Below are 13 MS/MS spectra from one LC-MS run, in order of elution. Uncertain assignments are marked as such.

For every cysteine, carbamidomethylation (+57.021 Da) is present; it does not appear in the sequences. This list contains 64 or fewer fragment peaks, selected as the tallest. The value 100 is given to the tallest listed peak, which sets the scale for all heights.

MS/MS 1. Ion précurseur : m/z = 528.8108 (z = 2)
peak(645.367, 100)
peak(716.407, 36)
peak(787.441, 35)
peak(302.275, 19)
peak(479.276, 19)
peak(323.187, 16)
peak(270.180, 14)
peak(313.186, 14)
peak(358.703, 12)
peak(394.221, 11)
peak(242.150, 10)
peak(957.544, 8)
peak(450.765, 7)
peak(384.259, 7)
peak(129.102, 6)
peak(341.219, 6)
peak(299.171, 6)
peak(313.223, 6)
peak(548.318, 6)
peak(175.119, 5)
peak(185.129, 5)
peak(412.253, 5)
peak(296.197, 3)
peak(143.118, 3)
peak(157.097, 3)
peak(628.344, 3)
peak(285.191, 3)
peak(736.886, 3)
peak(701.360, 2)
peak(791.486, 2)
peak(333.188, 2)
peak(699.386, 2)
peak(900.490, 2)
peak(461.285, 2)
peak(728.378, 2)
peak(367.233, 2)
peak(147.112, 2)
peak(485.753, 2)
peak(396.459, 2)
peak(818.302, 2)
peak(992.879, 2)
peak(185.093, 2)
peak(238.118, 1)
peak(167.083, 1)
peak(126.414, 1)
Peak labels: 175.119 y1 +R | 333.188 y3 +AS | 461.285 y4 +K | 548.318 y5 +S | 645.367 y6 +P | 323.187 y6^2+ | 716.407 y7 +A | 358.703 y7^2+ | 787.441 y8 +A | 394.221 y8^2+ | 450.765 y9^2+ +L | 957.544 y10 +G | 479.276 y10^2+ | 157.097 b2 +VG | 270.180 b3 +L | 341.219 b4 +A | 412.253 b5 +A | 628.344 y6-NH3 | 699.386 y7-NH3 | 129.102 a2 | 313.223 a4 | 384.259 a5 | 167.083 int PS-H2O | 185.093 int PS | 185.129 int LA | 242.150 int GLA | 313.186 int PSK
Proposed sequence: VGLAAPSKASR, high, 99%
Mods: none | Taxon: Homo sapiens | Order taken from the database: A9-S10

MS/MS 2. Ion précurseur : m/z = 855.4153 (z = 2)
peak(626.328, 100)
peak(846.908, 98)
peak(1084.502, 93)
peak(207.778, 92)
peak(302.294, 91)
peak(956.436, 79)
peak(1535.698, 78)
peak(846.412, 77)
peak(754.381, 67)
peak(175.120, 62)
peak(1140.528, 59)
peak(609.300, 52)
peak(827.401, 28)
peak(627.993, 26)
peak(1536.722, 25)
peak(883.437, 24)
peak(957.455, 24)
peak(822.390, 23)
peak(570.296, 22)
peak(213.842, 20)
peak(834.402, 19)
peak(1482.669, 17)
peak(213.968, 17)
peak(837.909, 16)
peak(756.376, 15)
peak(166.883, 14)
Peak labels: 175.120 y1 +R | 626.328 y6 | 754.381 y7 +Q | 883.437 y8 +E | 1140.528 y11 +GAE | 1482.669 y15 | 570.296 b6 | 827.401 b9 +GAE | 956.436 b10 +E | 1084.502 b11 +Q | 1535.698 b16 | 609.300 b7-H2O | 846.412 precursor-H2O^2+ | 846.908 precursor-NH3^2+
Proposed sequence: ARVGGEGAEEQPPGAER, fairly high, 90%
Mods: none | Taxon: Homo sapiens | Order taken from the database: A1-R2, V3-E6, G7-E9, P12-E16

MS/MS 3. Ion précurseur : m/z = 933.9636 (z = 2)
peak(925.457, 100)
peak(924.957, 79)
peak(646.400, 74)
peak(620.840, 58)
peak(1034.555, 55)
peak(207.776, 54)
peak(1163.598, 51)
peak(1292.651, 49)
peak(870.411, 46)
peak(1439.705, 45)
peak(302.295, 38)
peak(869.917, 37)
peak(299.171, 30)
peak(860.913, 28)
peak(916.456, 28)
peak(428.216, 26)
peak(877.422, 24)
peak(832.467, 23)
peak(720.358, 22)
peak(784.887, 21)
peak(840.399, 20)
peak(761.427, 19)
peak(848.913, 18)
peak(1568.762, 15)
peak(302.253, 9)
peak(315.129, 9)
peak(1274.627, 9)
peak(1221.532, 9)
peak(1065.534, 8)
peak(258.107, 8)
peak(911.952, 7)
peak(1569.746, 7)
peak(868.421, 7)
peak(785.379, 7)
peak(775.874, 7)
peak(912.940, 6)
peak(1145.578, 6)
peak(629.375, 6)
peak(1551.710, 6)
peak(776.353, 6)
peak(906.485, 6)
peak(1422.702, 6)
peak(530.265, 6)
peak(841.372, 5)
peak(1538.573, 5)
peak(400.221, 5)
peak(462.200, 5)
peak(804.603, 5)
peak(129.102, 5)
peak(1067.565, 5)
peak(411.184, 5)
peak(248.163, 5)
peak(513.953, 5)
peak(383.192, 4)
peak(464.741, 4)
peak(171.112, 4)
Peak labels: 248.163 y2 +TK | 646.400 y5 +NRK | 761.427 y6 +D | 832.467 y7 +A | 1034.555 y9 +TT | 1163.598 y10 +E | 1292.651 y11 +E | 1439.705 y12 +F | 720.358 y12^2+ | 1568.762 y13 +E | 784.887 y13^2+ | 848.913 y14^2+ +Q | 877.422 y15^2+ +G | 171.112 b2 +LG | 299.171 b3 +Q | 428.216 b4 +E | 1221.532 b11 | 860.913 b15^2+ | 129.102 y1-H2O | 629.375 y5-NH3 | 1145.578 y10-H2O | 1274.627 y11-H2O | 1422.702 y12-NH3 | 1551.710 y13-NH3 | 775.874 y13-H2O^2+ | 840.399 y14-NH3^2+ | 868.421 y15-H2O^2+ | 411.184 b4-NH3 | 400.221 a4 | 924.957 precursor-H2O^2+ | 925.457 precursor-NH3^2+ | 258.107 int QE | 315.129 int GQE | 462.200 int GQEF
Proposed sequence: LGQEFEETTADNRKTK, high, 99%
Mods: none | Taxon: Homo sapiens | Order taken from the database: N12-K14

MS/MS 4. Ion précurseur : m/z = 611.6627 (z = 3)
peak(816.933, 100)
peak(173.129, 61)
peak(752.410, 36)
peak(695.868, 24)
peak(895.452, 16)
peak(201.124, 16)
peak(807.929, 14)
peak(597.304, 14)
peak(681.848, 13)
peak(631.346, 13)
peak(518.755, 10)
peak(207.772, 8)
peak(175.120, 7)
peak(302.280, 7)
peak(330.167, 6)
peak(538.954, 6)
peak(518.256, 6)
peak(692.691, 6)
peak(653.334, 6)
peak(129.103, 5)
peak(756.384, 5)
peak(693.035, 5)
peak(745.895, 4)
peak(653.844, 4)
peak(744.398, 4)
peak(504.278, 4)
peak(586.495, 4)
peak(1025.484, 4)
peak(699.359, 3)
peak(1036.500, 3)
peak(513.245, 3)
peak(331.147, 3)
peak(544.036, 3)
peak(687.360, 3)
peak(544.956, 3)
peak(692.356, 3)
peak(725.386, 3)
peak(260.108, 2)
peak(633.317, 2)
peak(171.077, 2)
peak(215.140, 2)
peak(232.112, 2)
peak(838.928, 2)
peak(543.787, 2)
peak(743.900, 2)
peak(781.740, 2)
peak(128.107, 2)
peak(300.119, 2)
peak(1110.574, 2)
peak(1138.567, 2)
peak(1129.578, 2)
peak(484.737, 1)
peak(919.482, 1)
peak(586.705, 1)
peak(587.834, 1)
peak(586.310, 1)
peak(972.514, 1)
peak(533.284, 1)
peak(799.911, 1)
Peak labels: 175.120 y1 +R | 504.278 y4 +SLE | 633.317 y5 +E | 919.482 y8 +GTK | 587.834 y10^2+ +VR | 631.346 y11^2+ +S | 695.868 y12^2+ +E | 752.410 y13^2+ +L | 816.933 y14^2+ +E | 544.956 y14^3+ | 201.124 b2 +SI | 330.167 b3 +E | 687.360 y12-NH3^2+ | 743.900 y13-NH3^2+ | 807.929 y14-H2O^2+ | 173.129 a2 | 744.398 y13-NH3^2+ iso1
Proposed sequence: SIELESVRGTKESLER, high, 99%
Mods: none | Taxon: Homo sapiens | Order taken from the database: S1-I2, V7-R8, G9-K11, S13-E15

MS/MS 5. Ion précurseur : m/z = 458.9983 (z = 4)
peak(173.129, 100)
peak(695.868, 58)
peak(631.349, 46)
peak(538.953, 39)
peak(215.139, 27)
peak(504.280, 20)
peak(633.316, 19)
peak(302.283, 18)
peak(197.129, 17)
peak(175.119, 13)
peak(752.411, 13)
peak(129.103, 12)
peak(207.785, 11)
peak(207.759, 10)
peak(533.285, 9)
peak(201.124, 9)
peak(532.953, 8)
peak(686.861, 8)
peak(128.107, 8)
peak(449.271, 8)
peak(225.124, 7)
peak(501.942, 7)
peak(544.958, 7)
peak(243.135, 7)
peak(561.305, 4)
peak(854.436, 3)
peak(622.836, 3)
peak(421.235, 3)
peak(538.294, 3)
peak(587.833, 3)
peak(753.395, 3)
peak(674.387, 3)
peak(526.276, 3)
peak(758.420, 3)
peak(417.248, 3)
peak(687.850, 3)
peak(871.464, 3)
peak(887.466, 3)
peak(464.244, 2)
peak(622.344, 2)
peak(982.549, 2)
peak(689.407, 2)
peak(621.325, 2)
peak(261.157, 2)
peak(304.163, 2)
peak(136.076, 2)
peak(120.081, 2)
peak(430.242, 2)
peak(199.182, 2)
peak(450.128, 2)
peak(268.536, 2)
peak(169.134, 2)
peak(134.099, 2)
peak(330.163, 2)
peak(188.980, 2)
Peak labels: 175.119 y1 +R | 304.163 y2 +E | 417.248 y3 +L | 504.280 y4 +S | 633.316 y5 +E | 538.294 y9^2+ | 587.833 y10^2+ +V | 631.349 y11^2+ +S | 421.235 y11^3+ | 695.868 y12^2+ +E | 464.244 y12^3+ | 752.411 y13^2+ +L | 501.942 y13^3+ | 544.958 y14^3+ +E | 201.124 b2 +SI | 330.163 b3 +E | 622.344 y11-H2O^2+ | 622.836 y11-NH3^2+ | 686.861 y12-H2O^2+ | 173.129 a2 | 215.139 int IE-CO | 225.124 int IE-H2O | 243.135 int IE
Proposed sequence: SIELESVRGTKESLER, high, 99%
Mods: none | Taxon: Homo sapiens | Order taken from the database: S1-I2, R8-K11

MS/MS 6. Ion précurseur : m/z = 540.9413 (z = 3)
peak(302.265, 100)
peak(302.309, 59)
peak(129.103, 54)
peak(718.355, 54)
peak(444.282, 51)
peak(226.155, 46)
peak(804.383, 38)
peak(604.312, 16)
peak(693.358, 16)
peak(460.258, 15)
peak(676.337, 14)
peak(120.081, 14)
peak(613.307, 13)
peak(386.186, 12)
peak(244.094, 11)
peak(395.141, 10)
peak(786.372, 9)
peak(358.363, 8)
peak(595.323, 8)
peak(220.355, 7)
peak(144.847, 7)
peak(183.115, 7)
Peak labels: 444.282 y4 | 604.312 y5 +C | 718.355 y6 +N | 460.258 b4 | 676.337 b6 +TD | 386.186 int CPK
Proposed sequence: KMTVTDQVNCPKLS, fairly high, 90%
Mods: only the fixed ones | Taxon: Homo sapiens | Order taken from the database: K1-V4, T5-D6, Q7-V8, P11-S14

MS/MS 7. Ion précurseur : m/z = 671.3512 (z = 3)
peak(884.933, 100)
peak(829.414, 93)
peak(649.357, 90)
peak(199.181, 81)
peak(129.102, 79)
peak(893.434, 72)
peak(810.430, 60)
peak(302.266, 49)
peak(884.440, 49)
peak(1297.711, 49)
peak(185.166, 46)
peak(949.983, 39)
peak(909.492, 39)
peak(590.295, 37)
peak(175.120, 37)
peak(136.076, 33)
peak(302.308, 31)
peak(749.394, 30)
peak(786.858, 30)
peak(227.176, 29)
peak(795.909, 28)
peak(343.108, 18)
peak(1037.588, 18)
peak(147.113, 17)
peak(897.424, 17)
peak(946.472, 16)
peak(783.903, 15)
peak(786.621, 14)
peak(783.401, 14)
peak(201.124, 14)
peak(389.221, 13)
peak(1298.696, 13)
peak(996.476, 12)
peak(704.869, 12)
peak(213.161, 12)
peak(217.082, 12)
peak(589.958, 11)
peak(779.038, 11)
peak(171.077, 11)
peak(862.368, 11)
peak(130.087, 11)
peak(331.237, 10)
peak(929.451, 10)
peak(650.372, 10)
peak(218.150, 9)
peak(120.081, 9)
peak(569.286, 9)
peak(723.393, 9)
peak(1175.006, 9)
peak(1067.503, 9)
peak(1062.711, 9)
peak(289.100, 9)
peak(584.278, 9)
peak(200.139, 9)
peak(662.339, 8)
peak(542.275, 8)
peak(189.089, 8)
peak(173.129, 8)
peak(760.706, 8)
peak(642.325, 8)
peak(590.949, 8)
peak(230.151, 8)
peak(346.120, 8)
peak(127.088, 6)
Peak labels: 175.120 y1 +R | 723.393 y5 | 810.430 y6 +S | 909.492 y7 +V | 1037.588 y8 +K | 1297.711 y10 +PY | 649.357 y10^2+ | 749.394 y12^2+ +AE | 829.414 y13^2+ +C | 893.434 y14^2+ +Q | 949.983 y15^2+ +L | 227.176 b2 +LL | 200.139 y3-NH3^2+ | 704.869 y11-H2O^2+ | 884.440 y14-H2O^2+ | 884.933 y14-NH3^2+ | 569.286 b5-NH3 | 199.181 a2 | 389.221 int PYK | 120.081 F immonium | 136.076 Y immonium
Proposed sequence: LLQCAEPYKVSFCLKR, high, 99%
Mods: only the fixed ones | Taxon: Homo sapiens | Order taken from the database: A5-E6, P7-Y8, F12-K15

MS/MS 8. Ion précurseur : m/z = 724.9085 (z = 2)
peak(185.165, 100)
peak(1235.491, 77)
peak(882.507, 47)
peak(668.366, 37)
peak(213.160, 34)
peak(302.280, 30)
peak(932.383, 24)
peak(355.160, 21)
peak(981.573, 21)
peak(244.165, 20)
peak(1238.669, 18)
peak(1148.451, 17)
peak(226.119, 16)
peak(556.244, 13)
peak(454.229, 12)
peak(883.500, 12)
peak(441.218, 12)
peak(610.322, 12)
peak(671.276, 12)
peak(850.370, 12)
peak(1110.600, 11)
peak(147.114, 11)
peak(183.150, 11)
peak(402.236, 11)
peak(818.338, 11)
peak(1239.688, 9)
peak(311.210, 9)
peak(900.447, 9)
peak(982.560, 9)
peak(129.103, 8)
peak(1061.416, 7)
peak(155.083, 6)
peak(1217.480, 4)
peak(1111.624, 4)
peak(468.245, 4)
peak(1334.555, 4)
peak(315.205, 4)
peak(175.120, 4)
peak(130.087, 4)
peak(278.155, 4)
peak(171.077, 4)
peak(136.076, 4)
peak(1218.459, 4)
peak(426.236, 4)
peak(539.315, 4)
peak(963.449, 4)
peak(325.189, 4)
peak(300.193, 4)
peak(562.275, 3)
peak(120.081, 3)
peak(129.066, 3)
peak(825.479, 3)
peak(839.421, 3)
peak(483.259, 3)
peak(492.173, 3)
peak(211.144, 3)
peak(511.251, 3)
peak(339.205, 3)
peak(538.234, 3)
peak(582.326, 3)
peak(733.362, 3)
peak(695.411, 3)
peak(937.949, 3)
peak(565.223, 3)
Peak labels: 147.114 y1 +K | 244.165 y2 +P | 315.205 y3 +A | 402.236 y4 +S | 825.479 y8 | 882.507 y9 +G | 981.573 y10 +V | 1110.600 y11 +E | 1238.669 y13 +GA | 668.366 y14^2+ +P | 211.144 b2 +LP | 339.205 b4 +GA | 468.245 b5 +E | 129.103 y1-H2O | 130.087 y1-NH3 | 582.326 y12-H2O^2+ | 183.150 a2 | 311.210 a4 | 226.119 int PGA | 325.189 int VPQ | 355.160 int PGAE | 454.229 int PGAEV | 483.259 int PQVSA | 511.251 int PGAEVG
Proposed sequence: LPGAEVGVPQVSAPK, high, 99%
Mods: none | Taxon: Homo sapiens | Order taken from the database: G3-A4, V8-V11
Another precursor seems to contribute: LVSSENFDDYMK (2+), giving 213.160 b2 | 278.155 y2 | 300.193 b3 | 441.218 y3 | 556.244 y4 | 818.338 y6 | 932.383 y7 | 1148.451 y9 | 1235.491 y10 | 1334.555 y11

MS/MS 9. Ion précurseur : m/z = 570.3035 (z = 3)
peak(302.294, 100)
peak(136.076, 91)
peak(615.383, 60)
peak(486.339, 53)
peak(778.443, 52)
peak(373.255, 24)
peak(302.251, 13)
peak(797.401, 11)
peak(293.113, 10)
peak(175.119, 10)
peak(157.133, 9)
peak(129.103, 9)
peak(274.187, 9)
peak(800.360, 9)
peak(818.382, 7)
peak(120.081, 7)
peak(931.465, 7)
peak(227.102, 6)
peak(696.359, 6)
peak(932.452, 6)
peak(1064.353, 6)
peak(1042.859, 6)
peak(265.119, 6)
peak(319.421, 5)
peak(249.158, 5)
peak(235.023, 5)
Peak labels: 175.119 y1 +R | 274.187 y2 +V | 373.255 y3 +V | 486.339 y4 +L | 615.383 y5 +E | 778.443 y6 +Y | 818.382 b6 | 931.465 b7 +L | 800.360 b6-H2O | 265.119 int YE-CO | 293.113 int YE | 136.076 Y immonium
Proposed sequence: EKYYYALYELVVR, high, 99%
Mods: none | Taxon: Homo sapiens | Order taken from the database: E1-A6

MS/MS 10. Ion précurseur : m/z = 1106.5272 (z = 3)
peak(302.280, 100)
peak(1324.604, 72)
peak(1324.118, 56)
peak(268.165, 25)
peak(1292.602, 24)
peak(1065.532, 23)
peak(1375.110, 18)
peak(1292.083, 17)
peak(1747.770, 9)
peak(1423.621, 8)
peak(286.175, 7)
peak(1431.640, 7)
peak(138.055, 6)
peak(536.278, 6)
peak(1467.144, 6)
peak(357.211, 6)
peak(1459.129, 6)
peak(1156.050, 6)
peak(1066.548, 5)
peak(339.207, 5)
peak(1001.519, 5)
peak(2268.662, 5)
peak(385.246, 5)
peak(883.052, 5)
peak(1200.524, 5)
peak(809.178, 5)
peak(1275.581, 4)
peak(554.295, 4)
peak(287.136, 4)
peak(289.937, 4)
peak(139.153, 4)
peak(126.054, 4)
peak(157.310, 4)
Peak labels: 1065.532 y8 | 1747.770 y13 | 1275.581 y21^2+ | 1324.118 y22^2+ +P | 1431.640 y24^2+ +NT | 1467.144 y25^2+ +A | 286.175 b3 +VSV | 385.246 b4 +V | 268.165 b3-H2O | 287.136 int ANT | 357.211 int SVVA
Proposed sequence: VSVVANTPSGPVEAFDFDEYQPEM[Oxidation]LEKFR, fairly high, 90%
Mods: oxidation on M24 | Taxon: Homo sapiens | Order taken from the database: V1-V3, N6-T7, S9-D16, F17-Q21, P22-R29

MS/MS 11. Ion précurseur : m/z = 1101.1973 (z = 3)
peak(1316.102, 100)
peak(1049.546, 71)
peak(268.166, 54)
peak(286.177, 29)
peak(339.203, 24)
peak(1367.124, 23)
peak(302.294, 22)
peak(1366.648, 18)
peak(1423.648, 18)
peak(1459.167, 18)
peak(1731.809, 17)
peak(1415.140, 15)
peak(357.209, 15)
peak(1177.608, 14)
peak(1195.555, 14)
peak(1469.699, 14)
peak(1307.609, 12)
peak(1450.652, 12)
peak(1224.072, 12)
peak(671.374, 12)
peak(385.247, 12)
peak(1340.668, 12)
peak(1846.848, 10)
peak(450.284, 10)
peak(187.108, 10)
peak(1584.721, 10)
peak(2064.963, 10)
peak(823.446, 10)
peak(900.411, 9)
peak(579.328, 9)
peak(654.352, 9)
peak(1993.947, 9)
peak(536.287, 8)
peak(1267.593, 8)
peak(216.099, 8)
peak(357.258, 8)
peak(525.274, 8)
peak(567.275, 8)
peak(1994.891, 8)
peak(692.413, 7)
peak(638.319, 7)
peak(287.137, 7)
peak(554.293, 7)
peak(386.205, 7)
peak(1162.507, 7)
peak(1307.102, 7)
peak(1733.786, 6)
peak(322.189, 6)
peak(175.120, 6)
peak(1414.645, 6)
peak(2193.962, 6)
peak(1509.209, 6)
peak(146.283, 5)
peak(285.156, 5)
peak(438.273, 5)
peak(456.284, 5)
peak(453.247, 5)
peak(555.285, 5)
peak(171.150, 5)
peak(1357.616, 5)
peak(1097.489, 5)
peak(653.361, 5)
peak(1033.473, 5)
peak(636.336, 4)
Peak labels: 175.120 y1 +R | 322.189 y2 +F | 450.284 y3 +K | 579.328 y4 +E | 692.413 y5 +L | 823.446 y6 +M | 1049.546 y8 +PE | 525.274 y8^2+ | 1177.608 y9 +Q | 1340.668 y10 +Y | 1469.699 y11 +E | 1584.721 y12 +D | 1731.809 y13 +F | 1846.848 y14 +D | 2064.963 y16 +AF | 2193.962 y17 +E | 1097.489 y17^2+ | 1195.555 y19^2+ +PV | 1224.072 y20^2+ +G | 1267.593 y21^2+ +S | 1316.102 y22^2+ +P | 1366.648 y23^2+ +T | 1423.648 y24^2+ +N | 1459.167 y25^2+ +A | 187.108 b2 +VS | 286.177 b3 +V | 385.247 b4 +V | 456.284 b5 +A | 671.374 b7 +NT | 1307.102 y22-H2O^2+ | 1307.609 y22-NH3^2+ | 1357.616 y23-H2O^2+ | 1414.645 y24-H2O^2+ | 1415.140 y24-NH3^2+ | 1450.652 y25-NH3^2+ | 268.166 b3-H2O | 438.273 b5-H2O | 653.361 b7-H2O | 654.352 b7-NH3 | 216.099 int NT | 285.156 int VAN | 287.137 int ANT | 386.205 int VANT | 567.275 int PSGPVE
Proposed sequence: VSVVANTPSGPVEAFDFDEYQPEMLEKFR, high, 99%
Mods: none | Taxon: Homo sapiens | Order taken from the database: V1-S2, P11-V12, A14-F15, P22-E23

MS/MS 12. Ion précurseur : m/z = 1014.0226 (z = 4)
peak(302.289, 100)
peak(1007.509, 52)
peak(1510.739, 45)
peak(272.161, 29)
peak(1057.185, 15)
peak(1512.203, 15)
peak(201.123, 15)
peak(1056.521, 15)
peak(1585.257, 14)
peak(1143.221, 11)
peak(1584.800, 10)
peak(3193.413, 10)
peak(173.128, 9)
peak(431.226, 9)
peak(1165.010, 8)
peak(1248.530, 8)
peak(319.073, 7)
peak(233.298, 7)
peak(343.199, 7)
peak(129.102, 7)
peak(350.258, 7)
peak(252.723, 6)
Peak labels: no ion series assigned
Proposed sequence: none found

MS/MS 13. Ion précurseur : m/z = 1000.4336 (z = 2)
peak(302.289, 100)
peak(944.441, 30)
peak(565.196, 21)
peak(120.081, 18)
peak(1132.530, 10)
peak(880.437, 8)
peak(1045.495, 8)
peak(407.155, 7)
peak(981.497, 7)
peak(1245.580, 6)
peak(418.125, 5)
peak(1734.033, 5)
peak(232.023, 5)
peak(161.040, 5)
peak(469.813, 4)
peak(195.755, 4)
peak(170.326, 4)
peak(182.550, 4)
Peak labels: no ion series assigned
Proposed sequence: unknown

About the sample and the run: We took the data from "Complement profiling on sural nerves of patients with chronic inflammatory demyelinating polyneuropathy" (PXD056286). Source species: Homo sapiens. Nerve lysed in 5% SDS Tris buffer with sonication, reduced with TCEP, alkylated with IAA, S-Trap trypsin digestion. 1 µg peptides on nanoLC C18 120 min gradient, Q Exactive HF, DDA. Conditions of this sample: material: sural nerve. Digestion protease: trypsin. Spectra from Q Exactive HF, fragmentation method HCD.